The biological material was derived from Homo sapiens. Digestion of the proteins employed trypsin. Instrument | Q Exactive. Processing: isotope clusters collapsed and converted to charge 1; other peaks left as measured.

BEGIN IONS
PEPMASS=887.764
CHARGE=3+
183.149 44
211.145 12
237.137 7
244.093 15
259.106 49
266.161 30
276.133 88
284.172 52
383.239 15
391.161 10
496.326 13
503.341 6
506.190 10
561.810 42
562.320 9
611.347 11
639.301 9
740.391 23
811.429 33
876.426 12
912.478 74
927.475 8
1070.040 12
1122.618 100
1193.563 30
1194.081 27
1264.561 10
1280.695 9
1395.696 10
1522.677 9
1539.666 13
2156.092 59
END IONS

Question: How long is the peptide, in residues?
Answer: 24 residues.

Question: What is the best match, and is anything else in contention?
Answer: FQDDPDGLHQLDGTPLTAEDIVHK [99%]

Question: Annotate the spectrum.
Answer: 1122.62 = y10; 276.13 = b2; 912.48 = y8; 2156.09 = y20; 284.17 = y2; 259.11 = b2-NH3; 183.15 = internal-PL-CO; 561.81 = y10^2+; 811.43 = y7; 266.16 = y2-H2O; 1193.56 = y22^2+; 740.39 = y6; 383.24 = y3; 244.09 = internal-QD; 1539.67 = b14; 496.33 = y4; 1070.04 = y20-NH3^2+; 211.15 = internal-PL; 611.35 = y5; 506.19 = b4; 391.16 = b3; 1395.70 = y13; 1280.70 = y12